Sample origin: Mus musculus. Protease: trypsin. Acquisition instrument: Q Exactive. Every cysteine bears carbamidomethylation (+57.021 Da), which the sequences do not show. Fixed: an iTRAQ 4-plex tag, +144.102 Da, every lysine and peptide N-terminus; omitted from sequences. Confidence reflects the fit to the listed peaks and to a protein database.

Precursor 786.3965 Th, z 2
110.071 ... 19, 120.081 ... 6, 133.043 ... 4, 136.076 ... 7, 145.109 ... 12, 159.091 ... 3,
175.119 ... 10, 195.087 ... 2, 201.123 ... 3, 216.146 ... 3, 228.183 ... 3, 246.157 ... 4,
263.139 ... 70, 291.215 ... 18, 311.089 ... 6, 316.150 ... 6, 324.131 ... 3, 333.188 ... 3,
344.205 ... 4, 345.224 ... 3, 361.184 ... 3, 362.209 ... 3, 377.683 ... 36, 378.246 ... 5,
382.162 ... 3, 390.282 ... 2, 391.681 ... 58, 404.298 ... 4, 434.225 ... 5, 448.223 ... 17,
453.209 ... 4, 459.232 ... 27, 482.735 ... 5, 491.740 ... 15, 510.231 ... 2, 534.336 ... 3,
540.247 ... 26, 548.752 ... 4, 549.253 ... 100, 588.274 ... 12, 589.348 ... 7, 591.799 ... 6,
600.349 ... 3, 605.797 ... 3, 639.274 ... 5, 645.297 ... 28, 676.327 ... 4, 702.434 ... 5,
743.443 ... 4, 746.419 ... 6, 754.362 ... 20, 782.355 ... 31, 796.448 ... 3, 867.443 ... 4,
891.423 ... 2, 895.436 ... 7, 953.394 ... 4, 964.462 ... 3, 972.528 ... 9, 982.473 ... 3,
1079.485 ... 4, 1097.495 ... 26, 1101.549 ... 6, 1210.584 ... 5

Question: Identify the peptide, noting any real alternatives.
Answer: AQDEGHLSDIVPF
Posterior probability: 99%

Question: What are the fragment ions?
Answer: 110.071 -> H immonium, 120.081 -> F immonium, 145.109 -> intact tag, 195.087 -> internal GH, 201.123 -> internal LS, 216.146 -> b1, 263.139 -> y2, 316.150 -> internal LSD, 324.131 -> internal EGH, 344.205 -> b2, 362.209 -> y3, 391.681 -> b6++, 448.223 -> b7++, 453.209 -> internal HLSD, 459.232 -> b3, 482.735 -> b8-H2O++, 491.740 -> b8++, 540.247 -> b9-H2O++, 549.253 -> b9++, 588.274 -> b4, 605.797 -> b10++, 645.297 -> b5, 754.362 -> a6, 782.355 -> b6, 867.443 -> a7, 895.436 -> b7, 964.462 -> b8-H2O, 982.473 -> b8, 1079.485 -> b9-H2O, 1097.495 -> b9, 1210.584 -> b10